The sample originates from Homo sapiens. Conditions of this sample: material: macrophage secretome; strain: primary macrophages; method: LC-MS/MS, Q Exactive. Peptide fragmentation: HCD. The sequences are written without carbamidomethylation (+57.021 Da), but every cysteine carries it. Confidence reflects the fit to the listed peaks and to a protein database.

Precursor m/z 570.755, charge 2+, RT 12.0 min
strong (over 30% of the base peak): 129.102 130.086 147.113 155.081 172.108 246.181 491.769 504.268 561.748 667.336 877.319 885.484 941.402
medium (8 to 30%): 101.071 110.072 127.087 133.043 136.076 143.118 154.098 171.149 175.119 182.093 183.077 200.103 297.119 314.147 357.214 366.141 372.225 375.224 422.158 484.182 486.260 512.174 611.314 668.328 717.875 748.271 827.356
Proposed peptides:
1. QANCYEEVK: 99%
Modified residues: only the fixed ones
Elemental formula: C47H73N13O18S
Backbone bonds with an ion: 7 of 8
From protein: Cofilin-1 (CFL1, P23528)
Position in protein: 136-144
Species: Homo sapiens
Measured neutral mass: 1139.495 Da
Assignments: y1 147.11, y2 246.18, y3 375.22, y4 504.27, y5 667.34, y6 827.36, y7 941.40, b2 200.10, b3 314.15, y1-H2O 129.10, y1-NH3 130.09, y3-H2O 357.21, y4-H2O 486.26, b2-H2O 182.09, b2-NH3 183.08, b3-NH3 297.12, b6-H2O 748.27, b7-H2O 877.32, a1 101.07, a2 172.11, precursor-H2O^2 561.75, int YEE 422.16, Imm-C(cam) 133.04, Imm-Y 136.08